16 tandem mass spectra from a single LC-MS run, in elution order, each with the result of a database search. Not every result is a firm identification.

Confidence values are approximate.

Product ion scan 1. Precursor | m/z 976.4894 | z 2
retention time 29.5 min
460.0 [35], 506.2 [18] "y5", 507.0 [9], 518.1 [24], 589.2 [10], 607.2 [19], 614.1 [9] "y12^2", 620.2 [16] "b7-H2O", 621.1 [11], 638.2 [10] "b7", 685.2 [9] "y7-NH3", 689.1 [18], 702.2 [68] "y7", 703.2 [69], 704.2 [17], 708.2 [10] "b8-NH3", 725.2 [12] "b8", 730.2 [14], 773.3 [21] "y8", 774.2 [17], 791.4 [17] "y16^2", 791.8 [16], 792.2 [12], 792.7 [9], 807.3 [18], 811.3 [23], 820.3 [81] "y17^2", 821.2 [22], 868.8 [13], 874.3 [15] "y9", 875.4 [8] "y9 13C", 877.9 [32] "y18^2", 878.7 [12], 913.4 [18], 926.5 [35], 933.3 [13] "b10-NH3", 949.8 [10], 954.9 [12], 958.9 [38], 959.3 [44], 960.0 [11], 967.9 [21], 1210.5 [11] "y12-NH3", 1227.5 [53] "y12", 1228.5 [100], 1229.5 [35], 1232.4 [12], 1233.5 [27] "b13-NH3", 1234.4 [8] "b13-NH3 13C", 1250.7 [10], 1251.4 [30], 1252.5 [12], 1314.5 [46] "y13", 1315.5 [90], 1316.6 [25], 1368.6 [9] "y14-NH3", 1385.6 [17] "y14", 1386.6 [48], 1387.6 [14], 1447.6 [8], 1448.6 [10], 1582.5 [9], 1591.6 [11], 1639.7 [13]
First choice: TPN[+0.9840]GPVASPQQTAPVGSSQK
Posterior probability: 60%
Alternative assignments: none of these (40%)

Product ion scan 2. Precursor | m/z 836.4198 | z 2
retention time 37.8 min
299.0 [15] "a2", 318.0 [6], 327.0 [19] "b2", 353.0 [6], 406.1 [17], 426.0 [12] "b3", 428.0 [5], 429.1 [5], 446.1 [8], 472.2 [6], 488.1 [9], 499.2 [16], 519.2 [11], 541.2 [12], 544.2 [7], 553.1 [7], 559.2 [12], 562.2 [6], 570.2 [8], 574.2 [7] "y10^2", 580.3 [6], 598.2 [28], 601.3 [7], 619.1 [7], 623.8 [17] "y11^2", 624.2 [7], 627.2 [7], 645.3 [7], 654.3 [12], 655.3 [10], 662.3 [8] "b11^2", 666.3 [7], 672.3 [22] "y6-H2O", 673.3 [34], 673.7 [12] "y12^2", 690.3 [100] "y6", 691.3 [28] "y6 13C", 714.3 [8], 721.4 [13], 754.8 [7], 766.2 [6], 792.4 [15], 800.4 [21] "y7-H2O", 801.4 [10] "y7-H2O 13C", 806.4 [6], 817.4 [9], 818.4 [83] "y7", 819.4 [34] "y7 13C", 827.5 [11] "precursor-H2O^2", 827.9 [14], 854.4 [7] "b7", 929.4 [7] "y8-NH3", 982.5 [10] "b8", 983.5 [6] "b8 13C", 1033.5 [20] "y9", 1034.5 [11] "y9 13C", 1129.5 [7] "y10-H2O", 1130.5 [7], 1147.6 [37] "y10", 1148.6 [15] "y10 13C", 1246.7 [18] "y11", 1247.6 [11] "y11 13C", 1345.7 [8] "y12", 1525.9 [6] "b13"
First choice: YYVVNSQKPPFSDK
Posterior probability: 99%
PTMs: none
Matched intensity: 61%
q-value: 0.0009

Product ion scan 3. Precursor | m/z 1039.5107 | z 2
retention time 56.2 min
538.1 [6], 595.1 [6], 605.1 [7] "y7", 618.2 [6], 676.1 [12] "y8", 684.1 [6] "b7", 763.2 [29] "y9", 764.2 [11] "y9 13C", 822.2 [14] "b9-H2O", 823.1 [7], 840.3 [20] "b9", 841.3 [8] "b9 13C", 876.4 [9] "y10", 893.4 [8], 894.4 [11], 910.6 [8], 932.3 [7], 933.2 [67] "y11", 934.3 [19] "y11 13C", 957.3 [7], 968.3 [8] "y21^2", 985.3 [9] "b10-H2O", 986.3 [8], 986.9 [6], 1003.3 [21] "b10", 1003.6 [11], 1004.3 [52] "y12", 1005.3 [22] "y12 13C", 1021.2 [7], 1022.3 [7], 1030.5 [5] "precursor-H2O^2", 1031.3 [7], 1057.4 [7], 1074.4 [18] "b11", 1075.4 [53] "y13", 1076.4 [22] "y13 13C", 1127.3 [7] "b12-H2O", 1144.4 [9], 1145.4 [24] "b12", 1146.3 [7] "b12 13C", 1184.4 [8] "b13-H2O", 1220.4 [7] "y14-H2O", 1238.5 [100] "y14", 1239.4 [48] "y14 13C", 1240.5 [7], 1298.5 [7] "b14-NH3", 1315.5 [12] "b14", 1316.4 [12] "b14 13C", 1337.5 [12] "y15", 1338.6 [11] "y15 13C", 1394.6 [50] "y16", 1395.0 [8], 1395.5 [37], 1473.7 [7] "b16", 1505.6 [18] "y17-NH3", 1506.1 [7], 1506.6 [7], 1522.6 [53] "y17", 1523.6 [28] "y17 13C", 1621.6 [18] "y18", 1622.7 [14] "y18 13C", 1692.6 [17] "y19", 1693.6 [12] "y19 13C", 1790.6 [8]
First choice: AAN[+0.9840]QAVQGVYAAGLSASGGDAAK
Posterior probability: 75%
Alternative assignments: AANQ[+0.9840]AVQGVYAAGLSASGGDAAK (10%); AANQAVQ[+0.9840]GVYAAGLSASGGDAAK (10%)

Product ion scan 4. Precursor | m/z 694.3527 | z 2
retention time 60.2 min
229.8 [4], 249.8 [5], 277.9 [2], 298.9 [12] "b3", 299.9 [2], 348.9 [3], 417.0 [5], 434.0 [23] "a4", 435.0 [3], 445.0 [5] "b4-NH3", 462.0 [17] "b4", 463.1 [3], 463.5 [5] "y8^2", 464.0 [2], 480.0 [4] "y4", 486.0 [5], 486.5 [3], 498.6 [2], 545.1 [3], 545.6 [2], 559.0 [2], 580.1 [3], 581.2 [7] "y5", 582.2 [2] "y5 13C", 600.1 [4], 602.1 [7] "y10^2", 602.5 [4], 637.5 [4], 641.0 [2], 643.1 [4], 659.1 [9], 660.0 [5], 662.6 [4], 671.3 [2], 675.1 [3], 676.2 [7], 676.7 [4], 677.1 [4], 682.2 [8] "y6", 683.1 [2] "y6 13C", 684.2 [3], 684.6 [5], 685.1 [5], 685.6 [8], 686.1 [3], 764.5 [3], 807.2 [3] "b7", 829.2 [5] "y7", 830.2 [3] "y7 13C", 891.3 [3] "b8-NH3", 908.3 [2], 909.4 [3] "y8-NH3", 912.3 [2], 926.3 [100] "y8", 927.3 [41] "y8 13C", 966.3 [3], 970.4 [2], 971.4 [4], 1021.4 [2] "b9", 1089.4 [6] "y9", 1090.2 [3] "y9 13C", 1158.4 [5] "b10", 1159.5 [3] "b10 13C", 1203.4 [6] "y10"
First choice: IANYPFTTLHPN
Posterior probability: 99%
PTMs: none
Matched intensity: 65%
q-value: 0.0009

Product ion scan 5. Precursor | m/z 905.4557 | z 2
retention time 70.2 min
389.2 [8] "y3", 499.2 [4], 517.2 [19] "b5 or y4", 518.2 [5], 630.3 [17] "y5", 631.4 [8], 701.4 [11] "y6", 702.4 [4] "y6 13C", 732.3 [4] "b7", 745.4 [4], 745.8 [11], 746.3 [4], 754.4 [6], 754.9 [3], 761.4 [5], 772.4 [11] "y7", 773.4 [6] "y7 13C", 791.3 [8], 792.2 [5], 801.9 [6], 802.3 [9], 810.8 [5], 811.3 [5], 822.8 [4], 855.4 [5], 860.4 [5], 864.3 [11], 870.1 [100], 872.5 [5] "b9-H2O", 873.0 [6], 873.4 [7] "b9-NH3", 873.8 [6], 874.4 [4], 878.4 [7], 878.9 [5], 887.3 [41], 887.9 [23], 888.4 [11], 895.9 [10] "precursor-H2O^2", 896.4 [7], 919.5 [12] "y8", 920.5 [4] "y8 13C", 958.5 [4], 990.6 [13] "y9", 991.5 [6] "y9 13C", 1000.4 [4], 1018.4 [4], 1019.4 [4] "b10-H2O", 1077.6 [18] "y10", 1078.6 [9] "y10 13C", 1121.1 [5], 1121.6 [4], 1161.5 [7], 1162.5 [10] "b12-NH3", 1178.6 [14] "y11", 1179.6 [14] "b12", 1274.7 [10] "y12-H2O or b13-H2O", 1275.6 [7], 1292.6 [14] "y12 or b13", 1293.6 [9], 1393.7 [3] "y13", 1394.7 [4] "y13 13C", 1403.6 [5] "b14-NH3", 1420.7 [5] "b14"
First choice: TSINTNTSAM[+15.9949]AALQTLR via the M+1 peak
Posterior probability: 70%
Alternative assignments: TSIN[+0.9840]TNTSAM[+15.9949]AALQTLR (15%)

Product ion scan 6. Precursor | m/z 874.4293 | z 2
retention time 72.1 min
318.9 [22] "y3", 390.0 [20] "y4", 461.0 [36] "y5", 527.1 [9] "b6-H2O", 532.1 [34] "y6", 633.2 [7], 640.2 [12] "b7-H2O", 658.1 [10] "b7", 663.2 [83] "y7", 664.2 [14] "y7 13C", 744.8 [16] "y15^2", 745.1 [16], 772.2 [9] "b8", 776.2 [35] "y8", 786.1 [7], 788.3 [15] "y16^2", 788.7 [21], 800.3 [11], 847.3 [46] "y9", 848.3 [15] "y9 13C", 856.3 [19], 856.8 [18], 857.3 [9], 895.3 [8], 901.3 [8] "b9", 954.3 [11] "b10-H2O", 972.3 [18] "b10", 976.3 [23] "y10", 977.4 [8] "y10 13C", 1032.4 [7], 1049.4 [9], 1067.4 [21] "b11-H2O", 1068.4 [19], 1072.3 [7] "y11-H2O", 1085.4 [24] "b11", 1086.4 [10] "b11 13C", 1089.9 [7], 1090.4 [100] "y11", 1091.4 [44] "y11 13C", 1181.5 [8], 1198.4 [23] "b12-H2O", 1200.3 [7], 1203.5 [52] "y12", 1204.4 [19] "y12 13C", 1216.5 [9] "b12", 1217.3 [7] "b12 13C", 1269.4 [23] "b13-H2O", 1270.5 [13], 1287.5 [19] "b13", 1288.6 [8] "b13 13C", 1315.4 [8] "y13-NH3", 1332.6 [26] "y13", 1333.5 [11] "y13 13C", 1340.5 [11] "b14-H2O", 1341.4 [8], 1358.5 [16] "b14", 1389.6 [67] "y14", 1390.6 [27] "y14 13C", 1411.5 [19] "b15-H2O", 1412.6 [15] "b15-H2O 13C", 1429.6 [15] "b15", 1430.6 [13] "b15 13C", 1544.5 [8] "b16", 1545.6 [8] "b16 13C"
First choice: ATSVGEINEAIMAAAN[+0.9840]GK
Posterior probability: 95%
PTMs: deamidation on N16
Matched intensity: 84%
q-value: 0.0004

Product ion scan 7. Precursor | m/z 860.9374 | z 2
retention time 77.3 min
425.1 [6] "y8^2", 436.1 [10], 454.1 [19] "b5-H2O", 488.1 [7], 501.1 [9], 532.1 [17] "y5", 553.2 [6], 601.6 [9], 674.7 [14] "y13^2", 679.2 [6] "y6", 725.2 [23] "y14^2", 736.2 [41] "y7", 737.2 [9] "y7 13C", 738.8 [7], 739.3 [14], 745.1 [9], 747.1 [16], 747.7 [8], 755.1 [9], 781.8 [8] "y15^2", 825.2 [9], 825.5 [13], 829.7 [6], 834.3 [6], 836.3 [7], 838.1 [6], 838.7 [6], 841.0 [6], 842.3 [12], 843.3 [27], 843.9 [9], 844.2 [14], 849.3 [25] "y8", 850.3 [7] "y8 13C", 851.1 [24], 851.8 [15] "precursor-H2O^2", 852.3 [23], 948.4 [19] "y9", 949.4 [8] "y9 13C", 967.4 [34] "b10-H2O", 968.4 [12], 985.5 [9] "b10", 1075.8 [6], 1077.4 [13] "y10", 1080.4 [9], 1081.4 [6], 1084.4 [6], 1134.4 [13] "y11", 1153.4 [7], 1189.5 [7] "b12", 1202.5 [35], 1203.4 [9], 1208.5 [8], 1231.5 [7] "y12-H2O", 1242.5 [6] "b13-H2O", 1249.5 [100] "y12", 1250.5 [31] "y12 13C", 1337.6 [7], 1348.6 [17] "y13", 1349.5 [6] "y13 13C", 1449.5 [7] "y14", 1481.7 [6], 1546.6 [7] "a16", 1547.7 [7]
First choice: GTITVN[+0.9840]GEVLGFAENAK
Posterior probability: 99%
PTMs: deamidation on N6
Matched intensity: 55%
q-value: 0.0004

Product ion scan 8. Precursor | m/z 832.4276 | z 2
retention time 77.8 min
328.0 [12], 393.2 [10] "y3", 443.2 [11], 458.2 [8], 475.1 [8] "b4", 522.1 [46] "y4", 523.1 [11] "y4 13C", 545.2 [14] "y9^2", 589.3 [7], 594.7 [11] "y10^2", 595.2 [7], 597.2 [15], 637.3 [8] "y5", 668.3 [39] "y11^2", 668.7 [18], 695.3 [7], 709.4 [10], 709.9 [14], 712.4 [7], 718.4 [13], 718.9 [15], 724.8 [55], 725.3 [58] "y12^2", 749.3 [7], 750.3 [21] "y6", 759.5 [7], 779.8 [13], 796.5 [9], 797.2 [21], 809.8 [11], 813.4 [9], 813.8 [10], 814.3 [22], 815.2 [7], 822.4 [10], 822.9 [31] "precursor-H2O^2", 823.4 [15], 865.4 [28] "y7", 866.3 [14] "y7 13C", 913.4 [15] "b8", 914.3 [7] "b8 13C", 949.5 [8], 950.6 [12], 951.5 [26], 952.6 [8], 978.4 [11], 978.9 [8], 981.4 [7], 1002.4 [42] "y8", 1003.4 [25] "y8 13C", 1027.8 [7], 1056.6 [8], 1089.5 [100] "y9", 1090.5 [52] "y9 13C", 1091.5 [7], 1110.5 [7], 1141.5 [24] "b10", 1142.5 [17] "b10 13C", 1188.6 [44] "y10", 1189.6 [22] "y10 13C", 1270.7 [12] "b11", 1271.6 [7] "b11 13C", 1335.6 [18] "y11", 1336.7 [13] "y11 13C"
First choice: TILFVSHDLDEAFR via the M+1 peak
Posterior probability: 99%
PTMs: none
Matched intensity: 61%
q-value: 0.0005

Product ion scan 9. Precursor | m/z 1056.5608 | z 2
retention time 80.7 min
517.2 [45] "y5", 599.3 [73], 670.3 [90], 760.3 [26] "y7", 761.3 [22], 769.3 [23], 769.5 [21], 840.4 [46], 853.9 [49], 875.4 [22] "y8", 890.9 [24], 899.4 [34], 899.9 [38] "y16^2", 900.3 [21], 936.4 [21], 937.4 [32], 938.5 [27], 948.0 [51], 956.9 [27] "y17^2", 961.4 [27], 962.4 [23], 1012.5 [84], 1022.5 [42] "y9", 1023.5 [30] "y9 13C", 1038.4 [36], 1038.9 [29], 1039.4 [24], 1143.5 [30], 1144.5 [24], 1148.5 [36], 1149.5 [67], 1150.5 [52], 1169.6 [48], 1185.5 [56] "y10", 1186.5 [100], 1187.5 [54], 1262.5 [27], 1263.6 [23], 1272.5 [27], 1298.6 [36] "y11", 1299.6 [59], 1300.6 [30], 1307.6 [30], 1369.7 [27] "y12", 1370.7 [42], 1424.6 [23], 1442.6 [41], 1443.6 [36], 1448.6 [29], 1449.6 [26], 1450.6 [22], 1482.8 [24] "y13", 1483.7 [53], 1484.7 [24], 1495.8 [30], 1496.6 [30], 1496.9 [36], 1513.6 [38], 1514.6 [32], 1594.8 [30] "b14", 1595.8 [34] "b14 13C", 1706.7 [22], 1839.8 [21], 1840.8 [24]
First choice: VVDQ[+0.9840]SVLAIYFDKDGVVSR via the M+1 peak
Posterior probability: 50%
Alternative assignments: VVDQSVLAIYFDKDGVVSR via the M+2 peak (40%)

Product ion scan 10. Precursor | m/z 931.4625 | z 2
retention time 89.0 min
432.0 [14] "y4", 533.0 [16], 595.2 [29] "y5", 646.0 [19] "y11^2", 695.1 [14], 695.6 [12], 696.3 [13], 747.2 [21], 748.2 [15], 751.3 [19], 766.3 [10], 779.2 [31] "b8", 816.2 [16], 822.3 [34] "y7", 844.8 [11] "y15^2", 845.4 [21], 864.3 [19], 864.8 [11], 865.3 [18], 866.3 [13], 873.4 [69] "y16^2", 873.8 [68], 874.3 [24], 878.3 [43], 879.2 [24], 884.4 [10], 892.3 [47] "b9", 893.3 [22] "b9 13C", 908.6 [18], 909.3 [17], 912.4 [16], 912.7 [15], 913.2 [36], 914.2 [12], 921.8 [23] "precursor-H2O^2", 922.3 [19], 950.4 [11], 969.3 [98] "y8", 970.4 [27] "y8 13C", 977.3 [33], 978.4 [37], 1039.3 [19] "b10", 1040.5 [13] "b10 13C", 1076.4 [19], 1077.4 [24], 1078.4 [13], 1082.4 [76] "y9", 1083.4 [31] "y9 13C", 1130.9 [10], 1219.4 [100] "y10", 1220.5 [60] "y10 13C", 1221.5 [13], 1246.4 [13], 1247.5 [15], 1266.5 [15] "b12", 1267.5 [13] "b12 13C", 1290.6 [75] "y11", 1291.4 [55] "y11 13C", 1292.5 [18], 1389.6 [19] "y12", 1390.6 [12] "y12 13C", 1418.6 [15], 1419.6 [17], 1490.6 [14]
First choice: DGGLEVAHLFNIYGAER via the M+1 peak
Posterior probability: 99%
PTMs: none
Matched intensity: 54%
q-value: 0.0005

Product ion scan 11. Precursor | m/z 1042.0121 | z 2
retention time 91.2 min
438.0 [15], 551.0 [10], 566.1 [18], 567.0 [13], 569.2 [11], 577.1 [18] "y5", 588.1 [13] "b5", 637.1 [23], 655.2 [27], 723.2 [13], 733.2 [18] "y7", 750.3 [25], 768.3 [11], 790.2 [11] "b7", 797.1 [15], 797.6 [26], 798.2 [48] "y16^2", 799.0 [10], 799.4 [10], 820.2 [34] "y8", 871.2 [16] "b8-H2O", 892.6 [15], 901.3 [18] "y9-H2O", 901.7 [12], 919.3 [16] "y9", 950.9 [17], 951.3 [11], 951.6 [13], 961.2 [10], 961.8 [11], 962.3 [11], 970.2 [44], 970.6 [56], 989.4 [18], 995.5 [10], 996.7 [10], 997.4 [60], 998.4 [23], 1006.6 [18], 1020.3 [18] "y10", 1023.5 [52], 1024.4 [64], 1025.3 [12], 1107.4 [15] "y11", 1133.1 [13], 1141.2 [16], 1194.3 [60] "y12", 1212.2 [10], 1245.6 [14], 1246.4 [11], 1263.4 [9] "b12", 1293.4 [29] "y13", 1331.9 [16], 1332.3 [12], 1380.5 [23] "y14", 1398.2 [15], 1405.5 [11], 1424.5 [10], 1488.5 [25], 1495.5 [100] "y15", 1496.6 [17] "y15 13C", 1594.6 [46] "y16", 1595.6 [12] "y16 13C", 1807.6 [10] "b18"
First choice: FLDIVN[+0.9840]SVSSTVSGVADDTR
Posterior probability: 99%
PTMs: deamidation on N6
Matched intensity: 39%
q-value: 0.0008

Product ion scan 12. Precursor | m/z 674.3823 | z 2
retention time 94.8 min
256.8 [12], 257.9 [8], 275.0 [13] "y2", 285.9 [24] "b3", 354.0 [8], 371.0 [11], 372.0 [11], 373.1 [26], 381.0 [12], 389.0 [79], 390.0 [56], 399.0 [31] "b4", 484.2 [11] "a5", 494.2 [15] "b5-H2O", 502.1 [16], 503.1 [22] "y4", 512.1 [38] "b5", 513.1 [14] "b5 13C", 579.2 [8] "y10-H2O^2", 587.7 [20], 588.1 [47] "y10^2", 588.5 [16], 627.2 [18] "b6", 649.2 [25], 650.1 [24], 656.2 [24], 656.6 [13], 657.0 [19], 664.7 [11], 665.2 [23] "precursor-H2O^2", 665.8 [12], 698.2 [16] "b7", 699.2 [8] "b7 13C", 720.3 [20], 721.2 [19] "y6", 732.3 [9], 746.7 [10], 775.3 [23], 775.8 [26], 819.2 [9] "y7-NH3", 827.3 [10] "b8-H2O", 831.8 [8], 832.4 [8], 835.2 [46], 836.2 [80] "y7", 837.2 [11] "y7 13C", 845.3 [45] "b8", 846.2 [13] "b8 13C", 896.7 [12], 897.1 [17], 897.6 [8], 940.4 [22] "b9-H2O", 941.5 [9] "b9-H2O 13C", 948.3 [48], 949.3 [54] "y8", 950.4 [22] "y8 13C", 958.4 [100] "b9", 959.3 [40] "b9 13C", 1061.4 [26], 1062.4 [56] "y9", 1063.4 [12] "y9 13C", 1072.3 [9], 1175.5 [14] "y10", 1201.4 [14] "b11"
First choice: TAILLDAFLN[+0.9840]QK
Posterior probability: 55%
Alternative assignments: TAILLDAFLNQ[+0.9840]K (30%); TAILLDAFLNQK via the M+1 peak (5%)

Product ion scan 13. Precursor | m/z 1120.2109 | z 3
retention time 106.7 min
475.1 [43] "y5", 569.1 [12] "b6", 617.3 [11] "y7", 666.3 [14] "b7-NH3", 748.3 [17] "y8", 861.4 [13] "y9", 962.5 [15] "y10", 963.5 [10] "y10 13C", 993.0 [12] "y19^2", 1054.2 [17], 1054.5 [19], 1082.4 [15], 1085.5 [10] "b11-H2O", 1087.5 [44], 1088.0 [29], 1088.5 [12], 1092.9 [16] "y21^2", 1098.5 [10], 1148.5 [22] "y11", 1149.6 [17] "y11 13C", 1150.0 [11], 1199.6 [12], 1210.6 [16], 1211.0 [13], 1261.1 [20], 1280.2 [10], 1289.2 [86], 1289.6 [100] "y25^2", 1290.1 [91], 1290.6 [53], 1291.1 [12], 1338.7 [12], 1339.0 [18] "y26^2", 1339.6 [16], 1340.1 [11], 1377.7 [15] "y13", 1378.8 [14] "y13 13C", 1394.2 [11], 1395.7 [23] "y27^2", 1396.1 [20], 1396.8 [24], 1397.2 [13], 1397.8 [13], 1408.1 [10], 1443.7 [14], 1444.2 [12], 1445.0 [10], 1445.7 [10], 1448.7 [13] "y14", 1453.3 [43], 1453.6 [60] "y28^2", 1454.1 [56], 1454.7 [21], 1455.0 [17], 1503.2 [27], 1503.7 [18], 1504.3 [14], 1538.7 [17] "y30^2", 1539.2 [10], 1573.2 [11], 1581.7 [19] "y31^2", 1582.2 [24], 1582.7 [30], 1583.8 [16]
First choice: VPSAVDNVGTYASLSGQELATQWTIMAAPGSSK, carrying a sodium ion in place of a proton (+21.982 Da) at an undetermined site
Posterior probability: 90%

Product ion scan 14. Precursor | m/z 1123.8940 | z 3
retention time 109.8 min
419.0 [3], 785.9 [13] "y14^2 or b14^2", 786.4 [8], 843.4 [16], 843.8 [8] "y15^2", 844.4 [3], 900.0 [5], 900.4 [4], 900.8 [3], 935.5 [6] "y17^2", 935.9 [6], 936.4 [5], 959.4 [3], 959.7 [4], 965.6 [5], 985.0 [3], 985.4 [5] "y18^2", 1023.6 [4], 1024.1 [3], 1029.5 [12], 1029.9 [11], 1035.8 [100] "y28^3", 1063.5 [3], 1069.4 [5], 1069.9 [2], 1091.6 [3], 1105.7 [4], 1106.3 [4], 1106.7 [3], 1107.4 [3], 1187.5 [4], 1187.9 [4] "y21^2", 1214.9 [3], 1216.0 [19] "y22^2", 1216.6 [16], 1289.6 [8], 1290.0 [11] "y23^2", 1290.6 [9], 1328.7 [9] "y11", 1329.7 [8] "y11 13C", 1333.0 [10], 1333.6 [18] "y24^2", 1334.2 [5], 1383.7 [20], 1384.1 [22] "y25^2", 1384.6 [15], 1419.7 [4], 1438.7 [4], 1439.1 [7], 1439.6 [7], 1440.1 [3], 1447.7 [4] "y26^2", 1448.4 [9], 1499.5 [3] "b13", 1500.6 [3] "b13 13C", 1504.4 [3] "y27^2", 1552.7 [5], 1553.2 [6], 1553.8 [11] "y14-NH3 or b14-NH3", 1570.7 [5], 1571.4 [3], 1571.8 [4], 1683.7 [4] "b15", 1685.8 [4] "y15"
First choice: YTPLQTSFGC[+57.0215]NMVALN[+0.9840]GGKPEQLTLLDMLR via the M+1 peak
Posterior probability: 75%
Alternative assignments: YTPLQTSFGC[+57.0215]NMVALNGGKPEQ[+0.9840]LTLLDMLR via the M+1 peak (10%)

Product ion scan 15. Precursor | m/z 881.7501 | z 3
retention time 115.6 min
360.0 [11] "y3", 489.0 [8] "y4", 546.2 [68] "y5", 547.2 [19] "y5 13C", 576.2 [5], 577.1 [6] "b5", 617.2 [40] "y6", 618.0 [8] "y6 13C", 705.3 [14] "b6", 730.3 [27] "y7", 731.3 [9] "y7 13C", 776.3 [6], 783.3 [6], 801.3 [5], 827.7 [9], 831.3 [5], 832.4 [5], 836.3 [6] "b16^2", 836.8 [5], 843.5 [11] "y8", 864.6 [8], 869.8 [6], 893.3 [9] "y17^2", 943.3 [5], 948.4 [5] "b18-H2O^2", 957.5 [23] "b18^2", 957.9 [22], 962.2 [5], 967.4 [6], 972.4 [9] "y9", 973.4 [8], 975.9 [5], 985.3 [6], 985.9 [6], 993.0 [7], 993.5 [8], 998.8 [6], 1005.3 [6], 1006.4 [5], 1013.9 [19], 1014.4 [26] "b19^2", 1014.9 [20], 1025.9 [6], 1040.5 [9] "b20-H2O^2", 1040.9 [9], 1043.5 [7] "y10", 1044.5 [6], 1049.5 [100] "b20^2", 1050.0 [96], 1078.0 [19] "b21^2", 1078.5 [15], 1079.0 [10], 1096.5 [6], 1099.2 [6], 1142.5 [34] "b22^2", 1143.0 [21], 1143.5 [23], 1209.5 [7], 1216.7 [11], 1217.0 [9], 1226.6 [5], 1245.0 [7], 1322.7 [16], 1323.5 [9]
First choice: EGQMMKPGDVIDADLAELIAGEFGH
Posterior probability: 50%
Alternative assignments: EGQMMKPGDVIDADLAEIIAGEFGH (50%)

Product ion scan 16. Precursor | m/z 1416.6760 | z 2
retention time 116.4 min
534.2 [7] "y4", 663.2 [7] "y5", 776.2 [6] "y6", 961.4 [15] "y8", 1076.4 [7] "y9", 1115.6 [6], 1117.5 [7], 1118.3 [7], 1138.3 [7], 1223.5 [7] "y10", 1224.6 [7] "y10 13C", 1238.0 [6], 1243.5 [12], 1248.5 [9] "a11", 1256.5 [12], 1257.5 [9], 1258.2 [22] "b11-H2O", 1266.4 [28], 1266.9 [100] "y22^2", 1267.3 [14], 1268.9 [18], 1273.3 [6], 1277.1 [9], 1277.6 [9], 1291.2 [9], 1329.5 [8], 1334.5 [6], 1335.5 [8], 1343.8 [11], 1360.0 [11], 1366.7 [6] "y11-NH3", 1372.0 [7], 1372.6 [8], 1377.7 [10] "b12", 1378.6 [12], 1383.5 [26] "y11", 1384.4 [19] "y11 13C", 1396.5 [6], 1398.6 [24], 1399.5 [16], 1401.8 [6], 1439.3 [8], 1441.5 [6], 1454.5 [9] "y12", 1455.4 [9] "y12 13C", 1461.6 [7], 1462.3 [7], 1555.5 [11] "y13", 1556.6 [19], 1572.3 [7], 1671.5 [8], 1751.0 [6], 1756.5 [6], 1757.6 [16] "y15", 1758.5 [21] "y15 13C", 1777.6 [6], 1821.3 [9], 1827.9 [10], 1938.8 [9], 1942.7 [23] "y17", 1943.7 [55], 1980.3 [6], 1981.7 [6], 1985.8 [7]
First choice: LWPISYEGQSDTAC[+57.0215]FDNALEFLVR via the M+1 peak
Posterior probability: 55%
Alternative assignments: LWPISYEGQ[+0.9840]SDTAC[+57.0215]FDNALEFLVR (40%)

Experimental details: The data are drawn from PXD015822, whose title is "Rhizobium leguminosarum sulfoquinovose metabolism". The sample was taken from Rhizobium cf. leguminosarum. Sample details: material: whole cell lysate; treatment: sulfoquinovose. Protease for the digest: trypsin. Which instrument and fragmentation? LTQ Orbitrap Elite and CID. Fragments were measured at unit resolution, so match them within 0.5 m/z.